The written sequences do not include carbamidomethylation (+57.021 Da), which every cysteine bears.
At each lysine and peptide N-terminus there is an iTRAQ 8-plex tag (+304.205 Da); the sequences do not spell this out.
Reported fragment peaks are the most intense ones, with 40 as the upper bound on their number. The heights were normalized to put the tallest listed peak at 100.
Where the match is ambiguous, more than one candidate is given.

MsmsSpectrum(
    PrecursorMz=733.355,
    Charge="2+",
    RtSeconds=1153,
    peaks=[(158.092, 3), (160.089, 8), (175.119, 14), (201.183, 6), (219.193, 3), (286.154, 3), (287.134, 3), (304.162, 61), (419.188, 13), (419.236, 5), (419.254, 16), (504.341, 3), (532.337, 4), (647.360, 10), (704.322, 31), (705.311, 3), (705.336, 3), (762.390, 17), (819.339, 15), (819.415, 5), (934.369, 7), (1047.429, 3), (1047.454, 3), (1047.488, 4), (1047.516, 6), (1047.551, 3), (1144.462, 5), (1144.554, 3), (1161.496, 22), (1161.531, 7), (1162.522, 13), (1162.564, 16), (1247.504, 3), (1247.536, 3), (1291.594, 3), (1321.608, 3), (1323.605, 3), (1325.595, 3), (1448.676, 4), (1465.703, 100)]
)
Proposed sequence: NLDDGIDDER, 0.99
PTMs: only the fixed ones
Calculated mass: 1464.6999 Da
Observed mass: 1464.695 Da
Assigned peaks:
parent 1465.703
y2 304.162
y6 704.322
b4 762.390
b8 1162.564
b1 419.254
y7 819.339
y1 175.119
y3 419.188
b3 647.360
y8 934.369
b7 1047.516
b5 819.415
b2 532.337
a2 504.341
y2-H2O 286.154
y1-NH3 158.092
y9 1047.454
b8-H2O 1144.554
y2-NH3 287.134
b9 1291.594

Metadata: Derived from Mus musculus. The sample: material: cultured fibroblast cells; time: 24 h treatment; medium: DMEM with 10% fetal bovine serum; mixed in run: normal NIH-3T3 and Ras-transformed NIH-3T3 cells treated with vehicle (DMSO), geldanamycin, PU-H71 or pochoxime A. Protein digestion was performed with trypsin. Tandem mass spectra were obtained on TripleTOF 5600.